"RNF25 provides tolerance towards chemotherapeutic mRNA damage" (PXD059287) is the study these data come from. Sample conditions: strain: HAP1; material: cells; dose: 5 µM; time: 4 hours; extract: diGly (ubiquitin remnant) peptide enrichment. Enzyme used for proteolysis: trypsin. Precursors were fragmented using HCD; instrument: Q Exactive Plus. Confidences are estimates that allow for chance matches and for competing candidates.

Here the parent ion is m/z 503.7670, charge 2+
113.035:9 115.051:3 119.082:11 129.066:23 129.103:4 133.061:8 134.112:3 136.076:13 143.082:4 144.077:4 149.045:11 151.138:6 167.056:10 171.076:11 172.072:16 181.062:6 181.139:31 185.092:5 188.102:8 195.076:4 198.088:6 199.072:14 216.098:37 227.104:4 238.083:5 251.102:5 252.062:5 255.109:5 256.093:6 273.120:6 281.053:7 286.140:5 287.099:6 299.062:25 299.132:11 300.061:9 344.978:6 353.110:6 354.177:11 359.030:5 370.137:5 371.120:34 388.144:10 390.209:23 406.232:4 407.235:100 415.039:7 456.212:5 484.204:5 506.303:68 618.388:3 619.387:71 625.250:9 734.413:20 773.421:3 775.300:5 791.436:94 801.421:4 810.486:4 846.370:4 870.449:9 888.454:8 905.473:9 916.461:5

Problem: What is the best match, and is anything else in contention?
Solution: TNGDIVPER[Label:13C(6)]
P(correct): 99%

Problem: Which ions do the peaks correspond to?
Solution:
144.077,internal NG-CO
172.072,internal NG
181.139,y1
188.102,a2
198.088,b2-H2O
199.072,b2-NH3
216.098,b2
227.104,internal PE
255.109,b3-H2O
256.093,b3-NH3
273.120,b3
286.140,internal GDI
287.099,internal NGD
370.137,b4-H2O
371.120,b4-NH3
388.144,b4
390.209,y3-NH3
407.235,y3
484.204,b5-NH3
506.303,y4
619.387,y5
734.413,y6
773.421,y7-H2O
791.436,y7
888.454,y8-NH3
905.473,y8

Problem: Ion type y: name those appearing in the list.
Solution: y1, y3, y4, y5, y6, y7 and y8.

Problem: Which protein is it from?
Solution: RNA exonuclease 4 (REXO4, Q9GZR2), residues 163 to 171.

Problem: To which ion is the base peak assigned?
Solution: The ion y3 gives the peak at m/z 407.235; it corresponds to the last 3 residues (PER), charge 1+.

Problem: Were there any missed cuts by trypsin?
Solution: Missed sites: 0.